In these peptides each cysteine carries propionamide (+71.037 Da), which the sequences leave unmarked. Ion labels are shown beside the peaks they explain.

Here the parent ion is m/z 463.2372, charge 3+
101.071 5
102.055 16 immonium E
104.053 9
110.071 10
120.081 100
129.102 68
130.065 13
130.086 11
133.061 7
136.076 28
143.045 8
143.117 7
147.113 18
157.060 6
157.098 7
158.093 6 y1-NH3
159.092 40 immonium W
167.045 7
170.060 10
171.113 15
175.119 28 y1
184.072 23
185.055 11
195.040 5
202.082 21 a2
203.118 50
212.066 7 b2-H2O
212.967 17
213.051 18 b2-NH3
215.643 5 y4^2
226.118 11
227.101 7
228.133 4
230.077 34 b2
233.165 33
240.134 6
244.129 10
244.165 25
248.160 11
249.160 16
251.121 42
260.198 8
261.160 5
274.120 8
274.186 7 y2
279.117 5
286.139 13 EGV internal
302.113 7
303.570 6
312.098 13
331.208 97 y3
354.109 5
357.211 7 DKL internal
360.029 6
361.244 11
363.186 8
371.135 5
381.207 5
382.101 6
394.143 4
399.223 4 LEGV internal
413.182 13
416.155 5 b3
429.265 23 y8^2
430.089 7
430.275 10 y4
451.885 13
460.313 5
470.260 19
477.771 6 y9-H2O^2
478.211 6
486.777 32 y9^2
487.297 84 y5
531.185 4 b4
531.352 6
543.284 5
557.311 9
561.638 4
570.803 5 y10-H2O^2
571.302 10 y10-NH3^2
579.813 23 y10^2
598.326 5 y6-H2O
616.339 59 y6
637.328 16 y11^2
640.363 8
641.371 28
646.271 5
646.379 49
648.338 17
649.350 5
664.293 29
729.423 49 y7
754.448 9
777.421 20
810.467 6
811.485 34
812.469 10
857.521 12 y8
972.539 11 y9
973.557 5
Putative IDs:
  NDWDKLEGVGVR - 99%
Formula: C60H94N18O20 | Share of listed intensity explained: 39% | From protein: Podocalyxin (PODXL, F1MLI8) | Precursor neutral mass: 1386.690 Da | Residues the ladder does not order: none

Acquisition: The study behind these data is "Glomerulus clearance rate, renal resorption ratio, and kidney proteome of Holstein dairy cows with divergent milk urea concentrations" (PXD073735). Sample source (organism): Bos taurus. Sample details: strain: German Holstein; material: kidney cortex and medulla; medium: total mixed ration, 15% crude protein. The proteins had been digested by trypsin. Spectra were acquired on Q Exactive HF.